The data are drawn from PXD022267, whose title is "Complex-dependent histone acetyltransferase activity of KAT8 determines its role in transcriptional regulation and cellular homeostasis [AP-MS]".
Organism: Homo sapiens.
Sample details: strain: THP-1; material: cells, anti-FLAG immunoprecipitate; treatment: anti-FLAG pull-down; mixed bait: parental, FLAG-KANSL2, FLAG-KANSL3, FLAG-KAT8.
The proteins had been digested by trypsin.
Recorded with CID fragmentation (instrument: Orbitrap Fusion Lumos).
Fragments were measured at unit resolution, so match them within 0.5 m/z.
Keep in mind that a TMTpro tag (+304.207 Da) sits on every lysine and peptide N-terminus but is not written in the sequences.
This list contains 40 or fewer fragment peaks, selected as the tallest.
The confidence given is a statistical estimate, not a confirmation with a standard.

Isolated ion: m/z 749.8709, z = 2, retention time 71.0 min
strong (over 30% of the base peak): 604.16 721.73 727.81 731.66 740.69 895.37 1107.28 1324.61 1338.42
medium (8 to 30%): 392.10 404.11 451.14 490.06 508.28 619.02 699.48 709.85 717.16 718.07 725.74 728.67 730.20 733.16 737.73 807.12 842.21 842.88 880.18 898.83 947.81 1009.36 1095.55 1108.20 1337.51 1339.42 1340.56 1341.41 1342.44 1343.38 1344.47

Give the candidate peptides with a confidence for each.
SPDFEEVTDR, very strong

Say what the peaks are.
392.10: b1+
490.06: y4+
604.16: b3+
619.02: y5+
730.20: y6-H2O+
733.16: b4-H2O+
740.69: precursor-H2O++
880.18: b5+
895.37: y7+
1009.36: b6+
1107.28: y9+
1108.20: y9+ 13C
1324.61: b9+

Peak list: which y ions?
y4, y5, y7 and y9.